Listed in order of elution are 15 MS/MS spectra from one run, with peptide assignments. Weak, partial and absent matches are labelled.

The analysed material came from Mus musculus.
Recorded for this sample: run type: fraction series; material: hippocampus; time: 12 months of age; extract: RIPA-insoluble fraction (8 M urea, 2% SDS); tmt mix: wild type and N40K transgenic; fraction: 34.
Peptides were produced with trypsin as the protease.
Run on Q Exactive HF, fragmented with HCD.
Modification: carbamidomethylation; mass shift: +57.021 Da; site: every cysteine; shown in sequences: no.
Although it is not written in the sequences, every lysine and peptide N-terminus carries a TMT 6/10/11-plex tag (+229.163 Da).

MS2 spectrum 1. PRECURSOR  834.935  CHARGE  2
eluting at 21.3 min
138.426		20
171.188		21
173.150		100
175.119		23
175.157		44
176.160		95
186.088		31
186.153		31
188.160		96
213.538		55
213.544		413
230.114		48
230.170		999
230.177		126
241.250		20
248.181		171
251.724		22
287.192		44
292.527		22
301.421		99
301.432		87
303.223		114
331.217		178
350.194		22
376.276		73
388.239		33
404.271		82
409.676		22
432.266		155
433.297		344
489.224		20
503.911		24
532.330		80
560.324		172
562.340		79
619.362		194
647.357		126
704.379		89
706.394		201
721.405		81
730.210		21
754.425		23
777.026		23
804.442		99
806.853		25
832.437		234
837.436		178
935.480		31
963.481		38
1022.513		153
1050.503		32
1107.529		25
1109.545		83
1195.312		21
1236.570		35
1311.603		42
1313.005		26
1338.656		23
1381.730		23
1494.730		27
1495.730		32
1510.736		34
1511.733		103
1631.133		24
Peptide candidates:
1) TTQSGQMSGEGK (high, 99%)
Modified residues: only the fixed ones; Formula: C62[13C]8H119N17[15N]2O25S; Source protein: Cleavage and polyadenylation specificity factor subunit 6 (Cpsf6, Q6NVF9)
Identified fragments: 186.088 GQ internal; 230.114 TQ internal; 230.170 cleaved tag; 303.223 a(1); 331.217 b(1); 376.276 y(1); 404.271 a(2); 432.266 b(2); 433.297 y(2); 532.330 a(3); 560.324 b(3); 562.340 y(3); 619.362 y(4); 647.357 b(4); 704.379 b(5); 706.394 y(5); 804.442 a(6); 832.437 b(6); 837.436 y(6); 935.480 a(7); 963.481 b(7); 1022.513 y(8); 1050.503 b(8); 1107.529 b(9); 1109.545 y(9); 1236.570 b(10); 1338.656 y(11)

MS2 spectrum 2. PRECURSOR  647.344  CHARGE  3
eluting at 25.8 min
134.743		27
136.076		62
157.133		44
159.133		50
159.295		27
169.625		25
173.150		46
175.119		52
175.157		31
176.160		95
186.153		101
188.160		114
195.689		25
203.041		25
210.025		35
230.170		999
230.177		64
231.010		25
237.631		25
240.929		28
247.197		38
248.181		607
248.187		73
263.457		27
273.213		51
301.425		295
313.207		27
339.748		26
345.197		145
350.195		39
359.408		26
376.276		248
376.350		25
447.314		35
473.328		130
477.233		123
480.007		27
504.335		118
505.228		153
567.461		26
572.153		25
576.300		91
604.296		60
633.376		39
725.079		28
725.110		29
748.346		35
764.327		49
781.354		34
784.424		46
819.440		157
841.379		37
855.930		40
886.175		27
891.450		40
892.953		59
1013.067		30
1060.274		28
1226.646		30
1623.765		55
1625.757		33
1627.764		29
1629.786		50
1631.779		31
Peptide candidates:
1) DCVCKGEEGAK (high, 99%)
Modified residues: only the fixed ones; Formula: C72[13C]12H141N18[15N]3O26S2; Source protein: Metallothionein-3 (Mt3, P28184)
Identified fragments: 230.170 cleaved tag; 345.197 b(1); 376.276 y(1); 447.314 y(2); 477.233 a(2); 504.335 y(3); 505.228 b(2); 576.300 a(3); 604.296 b(3); 633.376 y(4); 764.327 b(4); 819.440 y(6)

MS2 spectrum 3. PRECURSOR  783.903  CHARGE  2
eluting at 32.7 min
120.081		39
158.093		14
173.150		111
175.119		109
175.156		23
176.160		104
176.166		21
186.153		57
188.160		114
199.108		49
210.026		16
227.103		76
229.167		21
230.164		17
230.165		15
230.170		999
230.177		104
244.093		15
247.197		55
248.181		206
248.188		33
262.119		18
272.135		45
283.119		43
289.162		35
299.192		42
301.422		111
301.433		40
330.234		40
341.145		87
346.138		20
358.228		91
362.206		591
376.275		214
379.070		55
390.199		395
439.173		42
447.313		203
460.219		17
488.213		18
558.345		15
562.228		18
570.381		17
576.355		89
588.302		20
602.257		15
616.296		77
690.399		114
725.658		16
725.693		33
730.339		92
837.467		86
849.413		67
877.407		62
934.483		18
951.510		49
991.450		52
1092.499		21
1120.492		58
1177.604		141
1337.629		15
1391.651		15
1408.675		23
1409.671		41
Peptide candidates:
1) CPENFNEAK (high, 99%)
Modified residues: only the fixed ones; Formula: C62[13C]8H109N15[15N]2O21S
Identified fragments: 120.081 imm. F; 199.108 PE-CO internal; 227.103 PE internal; 230.170 cleaved tag; 244.093 EN internal; 262.119 NF internal; 341.145 PEN internal; 362.206 a(1); 376.275 y(1); 390.199 b(1); 447.313 y(2); 488.213 PENF internal; 558.345 y(3)-H2O; 576.355 y(3); 588.302 a(3); 602.257 PENFN internal; 616.296 b(3); 690.399 y(4); 730.339 b(4); 837.467 y(5); 849.413 a(5); 877.407 b(5); 934.483 y(6)-NH3; 951.510 y(6); 991.450 b(6); 1092.499 a(7); 1120.492 b(7); 1177.604 y(8)

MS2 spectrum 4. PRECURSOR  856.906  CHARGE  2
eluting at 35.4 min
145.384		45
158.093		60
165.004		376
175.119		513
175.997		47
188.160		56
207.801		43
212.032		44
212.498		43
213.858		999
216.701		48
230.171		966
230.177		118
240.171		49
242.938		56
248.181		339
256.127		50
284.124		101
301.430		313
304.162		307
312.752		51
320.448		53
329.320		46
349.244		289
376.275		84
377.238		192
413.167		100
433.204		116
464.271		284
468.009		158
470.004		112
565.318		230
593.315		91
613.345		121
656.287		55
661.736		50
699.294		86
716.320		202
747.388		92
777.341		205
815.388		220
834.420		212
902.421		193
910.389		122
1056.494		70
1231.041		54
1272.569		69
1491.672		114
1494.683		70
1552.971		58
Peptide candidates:
1) FSEAM(+15.99)SVPGEEER (high, 99%)
Modified residues: oxidation on M5; Formula: C69[13C]4H114N17[15N]O27S; Source protein: Rho GTPase-activating protein 33 (Arhgap33, Q80YF9)
Identified fragments: 158.093 y(1)-NH3; 175.119 y(1); 230.171 cleaved tag; 284.124 PGE internal; 304.162 y(2); 349.244 a(1); 377.238 b(1); 413.167 PGEE internal; 433.204 y(3); 464.271 b(2); 565.318 a(3); 593.315 b(3); 699.294 y(6)-NH3; 716.320 y(6); 747.388 b(5)-CH4SO; 815.388 y(7); 834.420 b(6)-CH4SO; 902.421 y(8); 1056.494 y(10)-CH4SO; 1272.569 y(12)-CH4SO

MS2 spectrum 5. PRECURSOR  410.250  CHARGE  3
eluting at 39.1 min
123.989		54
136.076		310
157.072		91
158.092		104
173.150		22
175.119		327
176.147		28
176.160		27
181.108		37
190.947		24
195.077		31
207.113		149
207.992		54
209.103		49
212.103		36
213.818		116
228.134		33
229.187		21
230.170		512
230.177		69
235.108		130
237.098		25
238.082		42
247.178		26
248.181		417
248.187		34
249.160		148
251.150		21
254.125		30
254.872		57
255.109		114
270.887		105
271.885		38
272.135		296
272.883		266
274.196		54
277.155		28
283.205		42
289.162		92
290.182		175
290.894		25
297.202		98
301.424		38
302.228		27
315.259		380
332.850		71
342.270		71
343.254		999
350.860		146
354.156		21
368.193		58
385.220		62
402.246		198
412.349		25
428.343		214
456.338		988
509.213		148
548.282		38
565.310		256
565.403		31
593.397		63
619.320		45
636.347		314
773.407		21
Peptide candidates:
1) LLHAYINR (high, 99%)
Modified residues: only the fixed ones; Formula: C54[13C]4H94N15[15N]O13; Source protein: Lysosomal-trafficking regulator (Lyst, P97412)
Identified fragments: 136.076 imm. Y; 158.092 y(1)-NH3; 175.119 y(1); 181.108 HA-CO internal; 207.113 AY-CO internal; 209.103 HA internal; 228.134 IN internal; 230.170 cleaved tag; 235.108 AY internal; 249.160 YI-CO internal; 251.150 LH internal; 272.135 y(2)-NH3; 277.155 YI internal; 289.162 y(2); 297.202 b(3)^2+; 315.259 a(1); 343.254 b(1); 385.220 y(3)-NH3; 402.246 y(3); 428.343 a(2); 456.338 b(2); 548.282 y(4)-NH3; 565.310 y(4); 565.403 a(3); 593.397 b(3); 619.320 y(5)-NH3; 636.347 y(5); 773.407 y(6)

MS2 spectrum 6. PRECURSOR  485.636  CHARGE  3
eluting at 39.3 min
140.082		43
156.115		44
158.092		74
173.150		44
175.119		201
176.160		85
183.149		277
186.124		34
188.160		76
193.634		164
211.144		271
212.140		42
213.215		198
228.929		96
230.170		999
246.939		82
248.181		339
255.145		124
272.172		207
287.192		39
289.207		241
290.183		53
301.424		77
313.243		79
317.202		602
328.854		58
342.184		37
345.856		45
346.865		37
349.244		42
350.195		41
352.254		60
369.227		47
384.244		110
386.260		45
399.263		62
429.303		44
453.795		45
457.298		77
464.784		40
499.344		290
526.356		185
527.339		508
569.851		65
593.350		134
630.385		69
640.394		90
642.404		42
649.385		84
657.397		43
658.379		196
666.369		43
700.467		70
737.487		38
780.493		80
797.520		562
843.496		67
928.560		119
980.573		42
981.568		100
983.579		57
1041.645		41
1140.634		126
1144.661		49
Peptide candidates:
1) SPLMPAKPR (high, 99%)
Modified residues: only the fixed ones; Formula: C60[13C]8H117N15[15N]2O15S; Source protein: Myelin-associated oligodendrocyte basic protein (Mobp, Q9D2P8)
Identified fragments: 158.092 y(1)-NH3; 175.119 y(1); 183.149 PL-CO internal; 211.144 PL internal; 230.170 cleaved tag; 255.145 y(2)-NH3; 272.172 y(2); 289.207 a(1); 317.202 b(1); 342.184 PLM internal; 386.260 a(2); 399.263 y(5)^2+; 429.303 AK internal; 464.784 y(6)^2+; 499.344 a(3); 526.356 PAK internal; 527.339 b(3); 569.851 y(8)^2+; 630.385 a(4); 657.397 MPAK internal; 658.379 b(4); 700.467 y(4); 780.493 y(5)-NH3; 797.520 y(5); 928.560 y(6); 1041.645 y(7)

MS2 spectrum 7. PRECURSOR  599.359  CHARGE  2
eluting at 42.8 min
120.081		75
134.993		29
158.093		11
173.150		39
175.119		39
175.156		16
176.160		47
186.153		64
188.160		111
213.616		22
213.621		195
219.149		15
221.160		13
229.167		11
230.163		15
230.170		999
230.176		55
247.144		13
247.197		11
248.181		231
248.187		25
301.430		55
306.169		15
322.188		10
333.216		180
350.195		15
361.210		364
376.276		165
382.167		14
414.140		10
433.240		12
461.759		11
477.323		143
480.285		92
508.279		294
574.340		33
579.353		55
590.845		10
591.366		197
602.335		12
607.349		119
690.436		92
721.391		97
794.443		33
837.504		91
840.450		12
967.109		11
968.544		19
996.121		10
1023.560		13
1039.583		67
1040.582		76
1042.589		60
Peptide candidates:
1) MFAAATK (medium, 80%)
Identified fragments: 120.081 imm. F; 230.170 cleaved tag; 333.216 a(1); 361.210 b(1); 376.276 y(1); 477.323 y(2); 480.285 a(2); 508.279 b(2); 590.845 parent-NH3^2+; 690.436 y(5); 721.391 b(5); 837.504 y(6)

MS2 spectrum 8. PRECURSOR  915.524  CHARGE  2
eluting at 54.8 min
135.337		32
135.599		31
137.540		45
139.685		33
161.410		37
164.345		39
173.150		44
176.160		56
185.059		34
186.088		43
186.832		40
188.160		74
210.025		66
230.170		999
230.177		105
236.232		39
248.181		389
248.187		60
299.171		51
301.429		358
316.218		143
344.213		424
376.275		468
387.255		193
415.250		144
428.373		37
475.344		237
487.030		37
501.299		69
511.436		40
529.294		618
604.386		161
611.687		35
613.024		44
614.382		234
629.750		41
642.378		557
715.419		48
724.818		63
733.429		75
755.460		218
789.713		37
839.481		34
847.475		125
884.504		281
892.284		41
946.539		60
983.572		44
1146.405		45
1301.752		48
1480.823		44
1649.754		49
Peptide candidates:
1) NANLIEVNEEVK (high, 99%)
Modified residues: only the fixed ones; Formula: C74[13C]8H138N18[15N]2O26; Source protein: Vacuolar fusion protein CCZ1 homolog (Ccz1, Q8C1Y8)
Identified fragments: 186.088 AN internal; 230.170 cleaved tag; 299.171 ANL internal; 316.218 a(1); 344.213 b(1); 376.275 y(1); 387.255 a(2); 415.250 b(2); 475.344 y(2); 501.299 a(3); 529.294 b(3); 604.386 y(3); 614.382 a(4); 642.378 b(4); 715.419 y(4)-H2O; 733.429 y(4); 755.460 b(5); 847.475 y(5); 884.504 b(6); 946.539 y(6); 983.572 b(7); 1301.752 y(9)

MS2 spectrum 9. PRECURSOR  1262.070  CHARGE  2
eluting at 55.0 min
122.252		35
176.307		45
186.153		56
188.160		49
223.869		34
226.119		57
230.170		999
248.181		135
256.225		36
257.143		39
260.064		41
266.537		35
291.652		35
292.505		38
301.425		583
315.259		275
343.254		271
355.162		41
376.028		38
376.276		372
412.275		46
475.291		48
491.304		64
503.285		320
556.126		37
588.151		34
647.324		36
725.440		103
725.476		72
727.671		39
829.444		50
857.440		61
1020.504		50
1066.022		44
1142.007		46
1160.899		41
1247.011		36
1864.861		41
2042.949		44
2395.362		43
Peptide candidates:
1) ICPQEYTCCTTEMEDK (fairly high, 90%)
Modified residues: only the fixed ones; Formula: C98[13C]8H169N23[15N]2O37S4; Source protein: Glypican-6 (Gpc6, Q9R087)
Identified fragments: 230.170 cleaved tag; 315.259 a(1); 343.254 b(1); 355.162 PQE internal; 376.276 y(1); 475.291 a(2); 491.304 y(2); 503.285 b(2); 829.444 a(5); 857.440 b(5); 1020.504 b(6)

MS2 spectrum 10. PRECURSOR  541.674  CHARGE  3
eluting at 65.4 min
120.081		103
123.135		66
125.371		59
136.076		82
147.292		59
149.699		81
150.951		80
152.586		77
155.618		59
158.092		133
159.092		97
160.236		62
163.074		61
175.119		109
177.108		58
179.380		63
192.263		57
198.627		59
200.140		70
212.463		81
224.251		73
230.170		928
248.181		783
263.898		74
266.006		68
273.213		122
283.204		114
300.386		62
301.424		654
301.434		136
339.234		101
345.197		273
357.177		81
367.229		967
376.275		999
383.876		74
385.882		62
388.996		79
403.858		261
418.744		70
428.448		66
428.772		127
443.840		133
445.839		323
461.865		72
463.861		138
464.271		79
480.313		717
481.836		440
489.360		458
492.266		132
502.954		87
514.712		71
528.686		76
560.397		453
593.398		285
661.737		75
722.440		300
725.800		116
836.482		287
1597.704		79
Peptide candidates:
1) HLLENLNALK (high, 99%)
Modified residues: only the fixed ones; Formula: C68[13C]8H129N17[15N]2O19; Source protein: Cortactin-binding protein 2 (Cttnbp2, B9EJA2)
Identified fragments: 230.170 cleaved tag; 339.234 a(1); 357.177 LEN internal; 367.229 b(1); 376.275 y(1); 418.744 b(5)^2+; 480.313 b(2); 489.360 y(2); 560.397 y(3); 593.398 b(3); 722.440 b(4); 836.482 b(5)

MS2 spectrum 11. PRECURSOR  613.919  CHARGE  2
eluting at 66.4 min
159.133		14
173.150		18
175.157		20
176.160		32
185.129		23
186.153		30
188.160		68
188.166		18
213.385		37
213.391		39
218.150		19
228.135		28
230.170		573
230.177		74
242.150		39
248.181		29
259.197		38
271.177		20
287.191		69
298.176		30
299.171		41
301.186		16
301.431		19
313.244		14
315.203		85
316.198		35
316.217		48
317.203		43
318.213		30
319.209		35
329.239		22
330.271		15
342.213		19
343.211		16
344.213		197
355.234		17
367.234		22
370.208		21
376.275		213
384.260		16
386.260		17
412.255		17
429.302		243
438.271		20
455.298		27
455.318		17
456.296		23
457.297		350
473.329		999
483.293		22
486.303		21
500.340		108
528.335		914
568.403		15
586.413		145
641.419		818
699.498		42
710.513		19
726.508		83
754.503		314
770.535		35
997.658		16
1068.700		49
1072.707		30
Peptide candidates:
1) GGLALLPK (high, 99%)
Modified residues: only the fixed ones; Formula: C52[13C]8H105N11[15N]2O13; Source protein: Capping protein inhibiting regulator of actin like (Cracdl, E9Q3M9)
Identified fragments: 185.129 LA internal; 230.170 cleaved tag; 242.150 GLA internal; 259.197 a(1); 287.191 b(1); 316.217 a(2); 344.213 b(2); 355.234 GLAL internal; 376.275 y(1); 429.302 a(3); 455.318 y(2)-H2O; 457.297 b(3); 473.329 y(2); 500.340 a(4); 528.335 b(4); 568.403 y(3)-H2O; 586.413 y(3); 641.419 b(5); 699.498 y(4); 726.508 a(6); 754.503 b(6); 770.535 y(5)

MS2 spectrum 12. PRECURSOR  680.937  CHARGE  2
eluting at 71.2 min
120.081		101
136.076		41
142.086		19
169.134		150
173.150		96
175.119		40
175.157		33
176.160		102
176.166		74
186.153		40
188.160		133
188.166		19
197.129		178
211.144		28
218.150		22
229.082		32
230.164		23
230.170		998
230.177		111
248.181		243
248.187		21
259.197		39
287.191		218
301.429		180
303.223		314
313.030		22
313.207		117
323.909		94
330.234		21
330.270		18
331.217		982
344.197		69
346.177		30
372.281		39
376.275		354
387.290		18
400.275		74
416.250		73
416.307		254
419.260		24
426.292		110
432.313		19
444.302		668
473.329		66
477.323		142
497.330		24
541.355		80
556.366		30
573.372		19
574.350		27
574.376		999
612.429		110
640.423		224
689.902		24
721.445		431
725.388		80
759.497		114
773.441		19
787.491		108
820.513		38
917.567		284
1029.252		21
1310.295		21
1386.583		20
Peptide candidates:
1) TLPVFPTK (high, 99%)
Modified residues: only the fixed ones; Formula: C60[13C]8H111N11[15N]2O15; Source protein: FERM domain-containing protein 4B (Frmd4b, Q920B0)
Identified fragments: 120.081 imm. F; 169.134 PV-CO internal; 197.129 PV internal; 211.144 LP internal; 230.170 cleaved tag; 303.223 a(1); 331.217 b(1); 344.197 PVF internal; 346.177 FPT internal; 376.275 y(1); 416.307 a(2); 426.292 b(2)-H2O; 444.302 b(2); 477.323 y(2); 541.355 b(3); 556.366 y(3)-H2O; 574.376 y(3); 612.429 a(4); 640.423 b(4); 721.445 y(4); 759.497 a(5); 787.491 b(5); 820.513 y(5); 917.567 y(6)

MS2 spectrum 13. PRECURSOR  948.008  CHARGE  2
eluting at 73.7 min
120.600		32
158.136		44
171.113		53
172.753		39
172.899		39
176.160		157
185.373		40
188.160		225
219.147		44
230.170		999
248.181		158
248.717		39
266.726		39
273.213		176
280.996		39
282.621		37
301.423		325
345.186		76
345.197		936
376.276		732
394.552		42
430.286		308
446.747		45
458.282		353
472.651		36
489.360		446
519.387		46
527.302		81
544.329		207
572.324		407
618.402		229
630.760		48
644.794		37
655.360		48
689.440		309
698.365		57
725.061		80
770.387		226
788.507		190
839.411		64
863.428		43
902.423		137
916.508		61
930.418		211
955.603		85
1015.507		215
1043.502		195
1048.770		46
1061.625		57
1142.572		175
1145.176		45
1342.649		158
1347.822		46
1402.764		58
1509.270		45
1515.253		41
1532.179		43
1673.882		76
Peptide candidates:
1) DLNM(+15.99)DCIVAEIK (high, 99%)
Modified residues: oxidation on M4; Formula: C75[13C]8H141N17[15N]2O26S2
Identified fragments: 171.113 VA internal; 230.170 cleaved tag; 345.197 b(1); 376.276 y(1); 430.286 a(2); 458.282 b(2); 489.360 y(2); 544.329 a(3); 572.324 b(3); 618.402 y(3); 655.360 b(4)-CH4SO; 689.440 y(4); 770.387 b(5)-CH4SO; 788.507 y(5); 930.418 b(6)-CH4SO; 1043.502 b(7)-CH4SO; 1061.625 y(7); 1142.572 b(8)-CH4SO; 1342.649 b(10)-CH4SO

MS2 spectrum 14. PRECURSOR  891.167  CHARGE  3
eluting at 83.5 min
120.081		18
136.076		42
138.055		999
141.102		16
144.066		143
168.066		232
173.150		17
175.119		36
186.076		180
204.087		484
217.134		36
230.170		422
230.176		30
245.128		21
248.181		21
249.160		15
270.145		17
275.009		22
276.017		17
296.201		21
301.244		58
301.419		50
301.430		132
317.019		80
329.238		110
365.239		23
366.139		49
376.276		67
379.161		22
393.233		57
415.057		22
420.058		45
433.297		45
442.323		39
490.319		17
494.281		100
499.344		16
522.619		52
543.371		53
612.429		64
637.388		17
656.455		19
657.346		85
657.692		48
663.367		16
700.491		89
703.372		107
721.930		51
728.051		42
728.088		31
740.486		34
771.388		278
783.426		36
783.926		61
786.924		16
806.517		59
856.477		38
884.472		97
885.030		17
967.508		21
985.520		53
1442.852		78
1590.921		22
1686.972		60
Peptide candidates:
1) YTYNITPFPATIKPTSVSGR (fairly high, 90%)
Modified residues: only the fixed ones; Formula: C118[13C]8H197N27[15N]2O34; Source protein: TBC1 domain family member 30 (Tbc1d30, Q69ZT9)
Identified fragments: 120.081 imm. F; 136.076 imm. Y; 175.119 y(1); 230.170 cleaved tag; 270.145 PAT internal; 365.239 a(1); 379.161 TYN internal; 393.233 b(1); 494.281 b(2); 657.346 b(3); 703.372 y(7); 721.930 y(12)^2+; 740.486 PATIK internal; 771.388 b(4); 856.477 a(5); 884.472 b(5); 967.508 b(6)-H2O; 985.520 b(6); 1442.852 y(12); 1686.972 y(14)

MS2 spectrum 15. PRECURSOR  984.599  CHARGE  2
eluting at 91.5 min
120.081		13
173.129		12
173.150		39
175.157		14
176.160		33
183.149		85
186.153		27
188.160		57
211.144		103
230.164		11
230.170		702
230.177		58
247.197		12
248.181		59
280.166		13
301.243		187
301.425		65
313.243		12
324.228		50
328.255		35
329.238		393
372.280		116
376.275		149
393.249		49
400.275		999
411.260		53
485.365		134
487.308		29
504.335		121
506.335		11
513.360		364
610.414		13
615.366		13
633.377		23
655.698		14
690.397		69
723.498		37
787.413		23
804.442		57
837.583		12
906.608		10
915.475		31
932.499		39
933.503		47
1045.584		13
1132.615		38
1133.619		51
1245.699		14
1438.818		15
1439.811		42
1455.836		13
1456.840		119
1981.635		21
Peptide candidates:
1) VAIPLLSIQNGEQK (high, 99%)
Modified residues: only the fixed ones; Formula: C83[13C]8H156N20[15N]2O25; Source protein: Multiple C2 and transmembrane domain-containing protein 1 (Mctp1, E9PV86)
Identified fragments: 183.149 IP-CO internal; 211.144 IP internal; 230.170 cleaved tag; 301.243 a(1); 324.228 IPL internal; 329.238 b(1); 372.280 a(2); 376.275 y(1); 400.275 b(2); 411.260 PLLS internal; 485.365 a(3); 487.308 y(2)-NH3; 504.335 y(2); 513.360 b(3); 610.414 b(4); 615.366 y(3)-H2O; 633.377 y(3); 690.397 y(4); 723.498 b(5); 787.413 y(5)-NH3; 804.442 y(5); 915.475 y(6)-NH3; 932.499 y(6); 1045.584 y(7); 1132.615 y(8); 1133.619 y(8) iso1; 1245.699 y(9); 1438.818 y(11)-NH3; 1455.836 y(11)